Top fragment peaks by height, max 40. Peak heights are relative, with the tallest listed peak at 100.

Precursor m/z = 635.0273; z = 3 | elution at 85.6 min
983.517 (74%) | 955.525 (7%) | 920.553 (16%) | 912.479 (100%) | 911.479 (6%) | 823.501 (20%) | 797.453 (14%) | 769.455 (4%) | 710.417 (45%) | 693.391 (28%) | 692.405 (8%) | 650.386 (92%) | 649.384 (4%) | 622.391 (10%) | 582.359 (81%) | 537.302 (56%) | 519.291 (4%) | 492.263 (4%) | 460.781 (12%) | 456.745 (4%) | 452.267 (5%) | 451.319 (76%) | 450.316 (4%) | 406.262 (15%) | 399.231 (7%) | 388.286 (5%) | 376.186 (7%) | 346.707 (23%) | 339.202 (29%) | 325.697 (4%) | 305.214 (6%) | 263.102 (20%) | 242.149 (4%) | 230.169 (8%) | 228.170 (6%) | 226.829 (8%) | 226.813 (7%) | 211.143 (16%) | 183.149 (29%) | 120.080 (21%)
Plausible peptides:
1. (+304.21)-TMLFDAPLQMK(+304.21), probability 99%
Share of listed intensity explained: 90%; Backbone bonds with an ion: 10 of 10; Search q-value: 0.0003; Observed mass: 1902.060 Da; Order not shown by the fragments: none
Annotation: 451.319 y1 | 582.359 y2 | 710.417 y3 | 823.501 y4 | 920.553 y5 | 460.781 y5²⁺ | 406.262 b1 | 537.302 b2 | 650.386 b3 | 797.453 b4 | 912.479 b5 | 983.517 b6 | 692.405 y3-H2O | 693.391 y3-NH3 | 452.267 y5-NH3²⁺ | 519.291 b2-H2O | 622.391 a3 | 769.455 a4 | 955.525 a6 | 183.149 int. PL-CO | 211.143 int. PL | 242.149 int. LQ | 263.102 int. FD | 339.202 int. PLQ | 376.186 int. LFD | 120.080 imm. F | 305.214 tag ion

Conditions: The enzyme used for digestion was trypsin. Spectrometer: Orbitrap Fusion Lumos.